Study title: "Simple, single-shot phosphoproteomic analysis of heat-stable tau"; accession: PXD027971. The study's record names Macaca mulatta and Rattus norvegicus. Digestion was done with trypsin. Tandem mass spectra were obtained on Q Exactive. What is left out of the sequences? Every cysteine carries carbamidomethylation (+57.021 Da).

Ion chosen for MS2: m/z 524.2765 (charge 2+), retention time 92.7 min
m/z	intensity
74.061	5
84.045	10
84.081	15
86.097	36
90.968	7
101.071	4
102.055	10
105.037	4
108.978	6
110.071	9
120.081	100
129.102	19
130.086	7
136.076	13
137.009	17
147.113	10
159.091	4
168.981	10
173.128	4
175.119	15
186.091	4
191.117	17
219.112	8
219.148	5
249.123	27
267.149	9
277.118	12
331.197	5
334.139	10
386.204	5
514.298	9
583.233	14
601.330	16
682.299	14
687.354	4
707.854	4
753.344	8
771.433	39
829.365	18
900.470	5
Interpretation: FEGLSPLQ[Deamidated]R
Est. probability: 0.95
Could also be: none
Modifications: deamidation on Q8
Backbone bonds with an ion: 6 of 8
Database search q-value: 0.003
Observed mass: 1046.538 Da
Matched peaks:
74.061	5	unknown
84.045	10	immonium E-18
84.081	15	unknown
86.097	36	immonium L/I
90.968	7	unknown
101.071	4	unknown
102.055	10	immonium E
105.037	4	unknown
108.978	6	unknown
110.071	9	unknown
120.081	100	immonium F
129.102	19	unknown
130.086	7	unknown
136.076	13	unknown
137.009	17	unknown
147.113	10	unknown
159.091	4	unknown
168.981	10	unknown
173.128	4	unknown
175.119	15	y1
186.091	4	unknown
191.117	17	unknown
219.112	8	unknown
219.148	5	unknown
249.123	27	a2
267.149	9	unknown
277.118	12	b2
331.197	5	unknown
334.139	10	b3
386.204	5	unknown
514.298	9	y4
583.233	14	unknown
601.330	16	y5
682.299	14	unknown
687.354	4	unknown
707.854	4	unknown
753.344	8	unknown
771.433	39	y7
829.365	18	unknown
900.470	5	y8